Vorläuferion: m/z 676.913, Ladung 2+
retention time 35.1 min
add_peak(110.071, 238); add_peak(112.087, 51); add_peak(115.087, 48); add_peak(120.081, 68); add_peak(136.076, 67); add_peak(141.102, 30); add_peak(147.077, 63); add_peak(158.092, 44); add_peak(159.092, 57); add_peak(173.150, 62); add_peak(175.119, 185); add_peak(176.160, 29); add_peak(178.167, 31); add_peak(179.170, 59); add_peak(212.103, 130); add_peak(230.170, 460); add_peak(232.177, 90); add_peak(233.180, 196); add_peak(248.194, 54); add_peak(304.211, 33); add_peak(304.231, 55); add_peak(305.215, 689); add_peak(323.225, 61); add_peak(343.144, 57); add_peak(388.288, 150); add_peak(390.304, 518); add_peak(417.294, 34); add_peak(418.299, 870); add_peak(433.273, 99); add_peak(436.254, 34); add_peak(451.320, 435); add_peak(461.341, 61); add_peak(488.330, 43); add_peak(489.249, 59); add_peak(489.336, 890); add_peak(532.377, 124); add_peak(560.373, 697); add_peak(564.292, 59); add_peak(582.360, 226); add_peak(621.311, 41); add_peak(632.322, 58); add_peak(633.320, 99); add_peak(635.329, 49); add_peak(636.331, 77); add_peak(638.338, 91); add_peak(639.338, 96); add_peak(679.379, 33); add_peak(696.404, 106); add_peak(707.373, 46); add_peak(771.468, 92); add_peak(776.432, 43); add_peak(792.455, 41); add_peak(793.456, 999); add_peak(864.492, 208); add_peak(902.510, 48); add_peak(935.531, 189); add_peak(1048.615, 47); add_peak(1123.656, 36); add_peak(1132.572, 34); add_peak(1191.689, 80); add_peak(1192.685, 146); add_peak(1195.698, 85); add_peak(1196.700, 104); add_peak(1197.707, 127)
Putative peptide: [TMTpro]-IAAPNMK[TMTpro] - high, 99%
Modifications: a TMTpro tag on the N-terminus and a TMTpro tag on K7
Chemical formula: C48[13C]14H107N11[15N]4O15S
Explained intensity: 63%
Bond coverage: 6 of 6
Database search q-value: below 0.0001
From protein: Structural maintenance of chromosomes protein 1A (SMC1A, Q14683)
Residues: 1020-1026
Organism: Homo sapiens
Neutral mass: 1351.811 Da
Peak annotations:
add_peak(110.071, 238) = n/a; add_peak(112.087, 51) = n/a; add_peak(115.087, 48) = n/a; add_peak(120.081, 68) = n/a; add_peak(136.076, 67) = n/a; add_peak(141.102, 30) = n/a; add_peak(147.077, 63) = n/a; add_peak(158.092, 44) = n/a; add_peak(159.092, 57) = n/a; add_peak(173.150, 62) = n/a; add_peak(175.119, 185) = n/a; add_peak(176.160, 29) = n/a; add_peak(178.167, 31) = n/a; add_peak(179.170, 59) = n/a; add_peak(212.103, 130) = internal PN; add_peak(230.170, 460) = n/a; add_peak(232.177, 90) = n/a; add_peak(233.180, 196) = n/a; add_peak(248.194, 54) = n/a; add_peak(304.211, 33) = n/a; add_peak(304.231, 55) = n/a; add_peak(305.215, 689) = cleaved tag; add_peak(323.225, 61) = n/a; add_peak(343.144, 57) = internal PNM; add_peak(388.288, 150) = n/a; add_peak(390.304, 518) = a1; add_peak(417.294, 34) = n/a; add_peak(418.299, 870) = b1; add_peak(433.273, 99) = n/a; add_peak(436.254, 34) = n/a; add_peak(451.320, 435) = y1; add_peak(461.341, 61) = a2; add_peak(488.330, 43) = n/a; add_peak(489.249, 59) = n/a; add_peak(489.336, 890) = b2; add_peak(532.377, 124) = a3; add_peak(560.373, 697) = b3; add_peak(564.292, 59) = n/a; add_peak(582.360, 226) = y2; add_peak(621.311, 41) = n/a; add_peak(632.322, 58) = n/a; add_peak(633.320, 99) = n/a; add_peak(635.329, 49) = n/a; add_peak(636.331, 77) = n/a; add_peak(638.338, 91) = n/a; add_peak(639.338, 96) = n/a; add_peak(679.379, 33) = y3-NH3; add_peak(696.404, 106) = y3; add_peak(707.373, 46) = n/a; add_peak(771.468, 92) = b5; add_peak(776.432, 43) = y4-NH3; add_peak(792.455, 41) = n/a; add_peak(793.456, 999) = y4; add_peak(864.492, 208) = y5; add_peak(902.510, 48) = b6; add_peak(935.531, 189) = y6; add_peak(1048.615, 47) = n/a; add_peak(1123.656, 36) = n/a; add_peak(1132.572, 34) = n/a; add_peak(1191.689, 80) = n/a; add_peak(1192.685, 146) = n/a; add_peak(1195.698, 85) = n/a; add_peak(1196.700, 104) = n/a; add_peak(1197.707, 127) = n/a

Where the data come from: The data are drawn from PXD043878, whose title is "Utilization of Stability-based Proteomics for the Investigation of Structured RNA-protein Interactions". Sample source (organism): Homo sapiens. Sample details: strain: LNCaP; material: nuclear lysate. enzyme=trypsin. Spectra from Orbitrap Exploris 480, fragmentation method HCD.